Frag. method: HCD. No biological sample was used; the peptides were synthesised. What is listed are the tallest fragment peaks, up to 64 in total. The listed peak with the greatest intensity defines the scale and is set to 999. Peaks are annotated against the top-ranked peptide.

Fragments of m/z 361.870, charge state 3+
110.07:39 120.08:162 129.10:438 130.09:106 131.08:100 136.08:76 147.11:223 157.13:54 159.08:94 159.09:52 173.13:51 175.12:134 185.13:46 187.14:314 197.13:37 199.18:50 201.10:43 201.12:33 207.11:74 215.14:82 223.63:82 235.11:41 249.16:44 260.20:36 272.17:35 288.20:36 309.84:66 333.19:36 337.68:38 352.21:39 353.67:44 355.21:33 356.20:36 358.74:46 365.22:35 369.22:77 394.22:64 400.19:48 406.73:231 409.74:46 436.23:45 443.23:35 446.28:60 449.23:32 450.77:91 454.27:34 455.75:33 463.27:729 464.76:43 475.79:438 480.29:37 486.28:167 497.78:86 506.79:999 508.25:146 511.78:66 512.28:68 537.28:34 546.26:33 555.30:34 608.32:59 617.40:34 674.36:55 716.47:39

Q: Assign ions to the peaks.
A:
m/z 175.12: y1
m/z 272.17: y2
m/z 369.22: y3
m/z 555.30: y4
m/z 356.20: y5^2+
m/z 463.27: y7^2+
m/z 506.79: y8^2+
m/z 159.08: b2
m/z 454.27: y7-H2O^2+
m/z 497.78: y8-H2O^2+
m/z 512.28: b5-NH3
m/z 131.08: a2
m/z 173.13: internal-SL-CO
m/z 187.14: internal-LT-CO
m/z 197.13: internal-LT-H2O
m/z 201.12: internal-SL
m/z 215.14: internal-LT
m/z 159.09: immonium W

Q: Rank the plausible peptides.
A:
1. ASLTRWPPR (90%)

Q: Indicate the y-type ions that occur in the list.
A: y1, y2, y3, y4, y5, y7 and y8.

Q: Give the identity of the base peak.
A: That's y8^2+ at m/z 506.79, in other words the last 8 residues (SLTRWPPR), charge 2+.